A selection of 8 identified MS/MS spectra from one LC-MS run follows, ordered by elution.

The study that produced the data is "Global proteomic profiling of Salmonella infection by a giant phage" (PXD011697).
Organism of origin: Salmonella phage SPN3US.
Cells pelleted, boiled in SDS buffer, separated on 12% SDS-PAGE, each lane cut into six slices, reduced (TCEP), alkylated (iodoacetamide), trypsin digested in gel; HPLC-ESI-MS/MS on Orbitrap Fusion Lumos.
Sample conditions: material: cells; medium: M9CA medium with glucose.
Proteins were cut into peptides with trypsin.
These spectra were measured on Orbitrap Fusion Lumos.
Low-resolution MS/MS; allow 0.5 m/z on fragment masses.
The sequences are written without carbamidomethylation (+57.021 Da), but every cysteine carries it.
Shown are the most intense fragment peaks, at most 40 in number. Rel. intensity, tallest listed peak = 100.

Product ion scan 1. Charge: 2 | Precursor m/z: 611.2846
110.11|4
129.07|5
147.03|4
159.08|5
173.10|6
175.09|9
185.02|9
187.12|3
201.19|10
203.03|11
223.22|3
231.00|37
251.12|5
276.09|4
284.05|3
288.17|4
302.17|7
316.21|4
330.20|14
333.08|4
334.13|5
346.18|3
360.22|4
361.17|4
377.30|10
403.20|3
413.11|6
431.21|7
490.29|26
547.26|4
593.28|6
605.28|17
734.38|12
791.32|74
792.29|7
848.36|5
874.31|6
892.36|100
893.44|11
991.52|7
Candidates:
#1 DDVTGEDLTTR: high, 99%
Mods: none; Precursor error: +2.1 ppm; Explained intensity: 78%; Order not shown by the fragments: none
Explained peaks: y1 +R (175.09) | y2 +T (276.09) | y3 +T (377.30) | y4 +L (490.29) | y5 +D (605.28) | y6 +E (734.38) | y7 +G (791.32) | y8 +T (892.36) | y9 +V (991.52) | b2 +DD (231.00) | b3 +V (330.20) | b4 +T (431.21) | y3-NH3 (360.22) | b4-H2O (413.11) | a2 (203.03) | a3 (302.17) | a4 (403.20) | y7 iso1 (792.29) | y8 iso1 (893.44)

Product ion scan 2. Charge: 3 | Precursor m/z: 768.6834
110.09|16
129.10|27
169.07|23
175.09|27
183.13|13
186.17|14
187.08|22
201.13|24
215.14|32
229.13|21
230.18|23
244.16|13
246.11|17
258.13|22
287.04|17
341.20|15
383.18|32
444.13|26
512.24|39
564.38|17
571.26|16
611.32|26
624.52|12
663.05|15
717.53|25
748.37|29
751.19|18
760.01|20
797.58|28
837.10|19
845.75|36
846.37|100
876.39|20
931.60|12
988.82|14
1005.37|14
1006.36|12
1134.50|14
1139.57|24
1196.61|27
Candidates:
#1 VDLDGNPCGELEEQHVEHAR: high, 99%
Mods: only the fixed ones; Precursor error: +2.0 ppm; Explained intensity: 58%; Order not shown by the fragments: V1-D2, G5-N6, G9-E10
Explained peaks: y1 +R (175.09) | y2 +A (246.11) | y3 +H (383.18) | y4 +E (512.24) | y5 +V (611.32) | y6 +H (748.37) | y7 +Q (876.39) | y8 +E (1005.37) | y9 +E (1134.50) | y10++ +L (624.52) | y12++ +GE (717.53) | y13++ +C (797.58) | y14++ +P (846.37) | y14+++ (564.38) | y16++ +GN (931.60) | y17++ +D (988.82) | b2 +VD (215.14) | y2-NH3 (229.13) | y14-H2O++ (837.10) | a2 (187.08) | immonium H (110.09)

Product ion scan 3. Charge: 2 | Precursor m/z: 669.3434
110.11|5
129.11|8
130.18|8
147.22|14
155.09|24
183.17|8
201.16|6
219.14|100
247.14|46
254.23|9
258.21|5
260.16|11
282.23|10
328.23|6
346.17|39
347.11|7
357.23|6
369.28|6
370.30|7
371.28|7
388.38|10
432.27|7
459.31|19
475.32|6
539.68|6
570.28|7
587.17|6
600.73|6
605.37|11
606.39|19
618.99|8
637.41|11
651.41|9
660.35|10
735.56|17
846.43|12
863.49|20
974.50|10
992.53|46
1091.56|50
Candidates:
#1 M(ox)VVEQEFAQIK: high, 99%
Mods: oxidation on M1; Precursor error: +1.9 ppm; Explained intensity: 76%; Order not shown by the fragments: M1-V2
Explained peaks: y1 +K (147.22) | y2 +I (260.16) | y3 +Q (388.38) | y4 +A (459.31) | y5 +F (606.39) | y6 +E (735.56) | y7 +Q (863.49) | y7++ (432.27) | y8 +E (992.53) | y9 +V (1091.56) | b2 +M(ox)V (247.14) | b3 +V (346.17) | b4 +E (475.32) | y1-H2O (129.11) | y1-NH3 (130.18) | y3-H2O (370.30) | y3-NH3 (371.28) | y7-NH3 (846.43) | y8-H2O (974.50) | b3-H2O (328.23) | a2 (219.14) | precursor-H2O++ (660.35)

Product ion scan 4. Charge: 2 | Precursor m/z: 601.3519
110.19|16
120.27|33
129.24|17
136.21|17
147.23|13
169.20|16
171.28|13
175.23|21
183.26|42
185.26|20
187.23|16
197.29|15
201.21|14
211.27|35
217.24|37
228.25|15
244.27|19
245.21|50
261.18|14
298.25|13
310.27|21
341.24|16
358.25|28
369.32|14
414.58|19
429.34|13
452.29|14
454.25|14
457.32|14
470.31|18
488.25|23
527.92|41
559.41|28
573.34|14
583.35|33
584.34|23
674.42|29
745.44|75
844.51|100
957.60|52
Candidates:
#1 FPIVADLTAVR: high, 99%
Mods: none; Precursor error: +2.2 ppm; Explained intensity: 49%; Order not shown by the fragments: L7-V10
Explained peaks: y1 +R (175.23) | y5 (559.41) | y6 +D (674.42) | y7 +A (745.44) | y8 +V (844.51) | y9 +I (957.60) | y10++ +P (527.92) | b2 +FP (245.21) | b3 +I (358.25) | b4 +V (457.32) | b3-NH3 (341.24) | a2 (217.24) | a4 (429.34)

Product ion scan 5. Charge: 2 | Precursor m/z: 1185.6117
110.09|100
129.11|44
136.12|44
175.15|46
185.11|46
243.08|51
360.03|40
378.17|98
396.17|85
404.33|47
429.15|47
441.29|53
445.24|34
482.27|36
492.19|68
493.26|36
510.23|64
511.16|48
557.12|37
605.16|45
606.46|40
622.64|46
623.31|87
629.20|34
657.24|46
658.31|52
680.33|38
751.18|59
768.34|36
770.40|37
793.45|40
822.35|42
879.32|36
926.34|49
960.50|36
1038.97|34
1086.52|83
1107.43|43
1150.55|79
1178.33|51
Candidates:
#1 EEHNLQQVELPLM(ox)LYLGTAR: high, 99%
Mods: oxidation on M13; Precursor error: +1.7 ppm; Explained intensity: 46%; Order not shown by the fragments: E1-H3, V8-E9, P11-M13, Y15-L16, G17-A19
Explained peaks: y1 +R (175.15) | y4 +GTA (404.33) | y6 +YL (680.33) | y7 +L (793.45) | y10 +PLM(ox) (1150.55) | b3 +EEH (396.17) | b4 +N (510.23) | b5 +L (623.31) | b7 +QQ (879.32) | b9 +VE (1107.43) | b3-H2O (378.17) | b4-H2O (492.19) | b8-H2O (960.50) | a4 (482.27) | immonium H (110.09) | immonium Y (136.12)

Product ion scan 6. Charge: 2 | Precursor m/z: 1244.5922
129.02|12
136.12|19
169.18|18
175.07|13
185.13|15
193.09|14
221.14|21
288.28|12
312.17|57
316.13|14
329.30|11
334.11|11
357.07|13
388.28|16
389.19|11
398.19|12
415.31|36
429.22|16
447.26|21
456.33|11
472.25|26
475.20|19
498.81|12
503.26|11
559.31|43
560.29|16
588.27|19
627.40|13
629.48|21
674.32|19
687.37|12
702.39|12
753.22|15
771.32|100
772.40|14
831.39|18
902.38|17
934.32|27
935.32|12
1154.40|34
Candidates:
#1 GYIPVDYLNEAVGYYPDSGPGNK: fairly high, 90%
Mods: none; Precursor error: +4.2 ppm; Explained intensity: 54%; Order not shown by the fragments: G1-Y2, P4-V12, G13-Y14, P20-K23
Explained peaks: y4 (415.31) | y5 +G (472.25) | y6 +S (559.31) | y7 +D (674.32) | y8 +P (771.32) | y9 +Y (934.32) | y11 +GY (1154.40) | b2 +GY (221.14) | b3 +I (334.11) | y1-H2O (129.02) | y4-NH3 (398.19) | b3-H2O (316.13) | a2 (193.09) | b6-H2O or y12++ (627.40) | immonium Y (136.12) | y6 iso1 (560.29) | y8 iso1 (772.40) | y9 iso1 (935.32)

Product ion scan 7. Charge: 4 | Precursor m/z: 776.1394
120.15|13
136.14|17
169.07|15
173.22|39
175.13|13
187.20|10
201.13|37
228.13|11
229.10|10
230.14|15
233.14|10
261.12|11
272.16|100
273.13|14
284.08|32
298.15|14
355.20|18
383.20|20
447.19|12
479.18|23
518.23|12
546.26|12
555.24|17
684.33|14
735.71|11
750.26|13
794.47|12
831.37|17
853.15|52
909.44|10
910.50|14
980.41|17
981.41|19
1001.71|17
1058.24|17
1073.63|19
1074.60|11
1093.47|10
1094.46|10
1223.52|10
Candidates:
#1 YPADVPAEINPDRYQSLVELFEHAATR: fairly high, 90%
Mods: none; Precursor error: +1.0 ppm; Explained intensity: 33%; Order not shown by the fragments: A3-D4, P6-D12, R13-L20, H23-T26
Explained peaks: y1 +R (175.13) | y5 (555.24) | y6 +E (684.33) | y7 +F (831.37) | y15++ (910.50) | y22+++ (853.15) | y26+++ (980.41) | b2 +YP (261.12) | b4 +AD (447.19) | b5 +V (546.26) | a2 (233.14) | a5 (518.23) | y9 or y18++ (1073.63) | immonium F (120.15) | immonium Y (136.14)

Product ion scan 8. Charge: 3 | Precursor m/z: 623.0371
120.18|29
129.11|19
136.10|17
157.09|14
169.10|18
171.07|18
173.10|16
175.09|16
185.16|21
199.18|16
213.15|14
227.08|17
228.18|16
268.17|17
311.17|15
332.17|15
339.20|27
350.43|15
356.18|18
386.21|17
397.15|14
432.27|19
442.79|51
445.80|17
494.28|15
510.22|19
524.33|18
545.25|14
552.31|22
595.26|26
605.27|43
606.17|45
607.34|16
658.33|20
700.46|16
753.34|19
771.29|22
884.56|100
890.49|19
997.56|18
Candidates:
#1 MTSLPVAAVLPELLTALK: fairly high, 90%
Mods: none; Precursor error: -0.3 ppm; Explained intensity: 38%; Order not shown by the fragments: M1-A7, P11-E12, T15-K18
Explained peaks: y4 (432.27) | y5 +L (545.25) | y6 +L (658.33) | y8 +PE (884.56) | y8++ (442.79) | y9 +L (997.56) | b7 (700.46) | b8 +A (771.29) | b12++ (605.27) | y1-H2O (129.11) | b8-H2O (753.34)